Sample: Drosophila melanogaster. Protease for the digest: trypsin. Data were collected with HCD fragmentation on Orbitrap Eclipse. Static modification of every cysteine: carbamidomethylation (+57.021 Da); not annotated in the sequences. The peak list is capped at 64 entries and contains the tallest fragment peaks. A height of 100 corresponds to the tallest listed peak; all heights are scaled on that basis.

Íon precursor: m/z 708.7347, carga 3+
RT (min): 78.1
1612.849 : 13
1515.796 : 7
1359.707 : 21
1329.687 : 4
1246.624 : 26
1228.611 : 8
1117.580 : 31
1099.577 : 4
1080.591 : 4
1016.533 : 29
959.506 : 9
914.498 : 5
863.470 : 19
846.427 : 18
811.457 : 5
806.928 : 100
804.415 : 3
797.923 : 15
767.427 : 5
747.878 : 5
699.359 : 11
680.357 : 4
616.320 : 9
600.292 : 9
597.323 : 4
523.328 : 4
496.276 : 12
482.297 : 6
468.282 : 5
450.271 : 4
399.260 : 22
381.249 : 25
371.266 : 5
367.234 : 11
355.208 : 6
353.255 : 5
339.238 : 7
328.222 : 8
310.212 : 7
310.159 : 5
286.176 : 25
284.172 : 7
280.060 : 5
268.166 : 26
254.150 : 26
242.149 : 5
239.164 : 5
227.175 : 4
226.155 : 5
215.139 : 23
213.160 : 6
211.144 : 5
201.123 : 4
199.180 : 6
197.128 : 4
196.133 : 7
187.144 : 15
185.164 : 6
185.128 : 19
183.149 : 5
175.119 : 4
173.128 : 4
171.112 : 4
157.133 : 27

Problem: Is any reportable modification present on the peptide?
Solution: Negative.

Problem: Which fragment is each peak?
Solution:
mz,ion
284.172,y2 +HK
355.208,y3 +A
600.292,y5 +NM
699.359,y6 +V
846.427,y7 +F
959.506,y8 +L
1016.533,y9 +G
1117.580,y10 +T
1246.624,y11 +E
1359.707,y12 +L
680.357,y12++
1515.796,y14 +GV
1612.849,y15 +P
806.928,y15++
863.470,y16++ +I
185.128,b2 +AI
286.176,b3 +T
399.260,b4 +L
1099.577,y10-H2O
1228.611,y11-H2O
797.923,y15-H2O++
268.166,b3-H2O
381.249,b4-H2O
157.133,a2
371.266,a4
171.112,internal GL
183.149,internal IP-CO
185.164,internal VL-CO
187.144,internal IT-CO
197.128,internal IT-H2O
199.180,internal LI-CO
211.144,internal IP
213.160,internal VL
215.139,internal IT
227.175,internal LI
254.150,internal PGV
310.212,internal ITL-H2O
328.222,internal ITL
367.234,internal IPGV
496.276,internal PGVLE
597.323,internal PGVLET

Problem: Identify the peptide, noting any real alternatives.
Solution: AITLIPGVLETGLFVNMAHK (0.99)

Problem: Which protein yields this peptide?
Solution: ribose-5-phosphate isomerase (CG30410, A9UNB7), residues 246 to 265; the same sequence is also encoded elsewhere (other genes: 1).